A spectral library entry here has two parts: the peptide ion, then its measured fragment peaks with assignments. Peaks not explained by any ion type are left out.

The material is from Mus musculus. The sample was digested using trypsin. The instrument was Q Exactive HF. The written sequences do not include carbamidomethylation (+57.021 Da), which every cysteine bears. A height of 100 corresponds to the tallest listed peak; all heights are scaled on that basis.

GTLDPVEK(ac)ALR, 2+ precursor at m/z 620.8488
86.097 55 = Imm-L/I | 131.082 21 = a2 | 159.076 23 = b2 | 169.133 21 = internal PV-CO | 175.119 13 = y1
197.127 9 = internal PV | 201.124 6 = internal LD-CO | 229.118 12 = internal LD | 254.150 31 = b3-H2O | 359.237 6 = y3
427.758 44 = y7++ | 529.347 15 = y4 | 658.388 26 = y5 | 757.450 13 = y6 | 854.512 100 = y7
969.540 24 = y8
Reliability: 0.99

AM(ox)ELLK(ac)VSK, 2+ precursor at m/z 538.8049
84.081 61 = Imm-K-NH3 | 86.097 44 = Imm-L/I | 126.092 100 = Imm-K(ac)-NH3 | 129.103 21 = y1-H2O | 147.113 22 = y1
155.081 43 = b2-CH4SO | 219.079 45 = b2 | 234.144 45 = y2 | 284.123 17 = b3-CH4SO | 333.214 28 = y3
348.123 20 = b3 | 503.316 32 = y4 | 506.805 29 = precursor-CH4SO++ | 526.325 22 = internal ELLK(ac) | 616.401 33 = y5
729.482 37 = y6 | 858.529 50 = y7
Reliability: 0.99

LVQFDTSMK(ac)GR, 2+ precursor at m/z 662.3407
101.071 75 = Imm-Q | 126.091 35 = Imm-K(ac)-NH3 | 185.165 100 = a2 | 213.160 43 = b2 | 402.251 33 = y3
547.257 76 = y9-H2O++ | 620.323 36 = y5 | 721.367 52 = y6 | 836.396 87 = y7 | 983.460 78 = y8
Reliability: 0.99

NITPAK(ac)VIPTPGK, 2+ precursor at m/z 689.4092
126.092 9 = Imm-K(ac)-NH3 | 147.113 9 = y1 | 200.139 92 = a2 | 211.107 16 = b2-NH3 | 228.135 69 = b2
270.144 8 = internal TPA | 301.187 100 = y3 | 329.181 34 = b3 | 339.201 39 = internal PAK(ac) | 438.269 40 = internal PAK(ac)V
440.247 7 = internal TPAK(ac) | 481.277 25 = y5-H2O | 499.287 60 = y5 | 525.320 27 = y10++ | 539.322 9 = b10++
551.355 29 = internal PAK(ac)VI | 612.373 13 = y6 | 711.442 13 = y7 | 881.540 10 = y8 | 1049.631 40 = y10
1150.677 17 = y11
Reliability: 0.99

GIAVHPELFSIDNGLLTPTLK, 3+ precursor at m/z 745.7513
171.113 13 = b2 | 173.129 12 = internal SI-CO | 199.109 11 = internal TP | 201.124 12 = internal SI | 235.120 12 = internal HP
242.151 12 = b3 | 260.195 14 = y2 | 340.187 10 = internal PEL | 440.288 16 = y4-H2O | 450.281 17 = a5
458.297 100 = y4 | 478.281 35 = b5 | 559.344 44 = y5 | 672.426 62 = y6 | 704.373 16 = b7
725.866 11 = b14++ | 785.508 13 = y7 | 817.461 27 = b8 | 842.535 24 = y8 | 956.568 11 = y9
964.521 23 = b9 | 1033.548 27 = b10-H2O | 1051.544 17 = b10 | 1053.585 12 = y10-H2O | 1279.668 10 = b12
Reliability: 0.99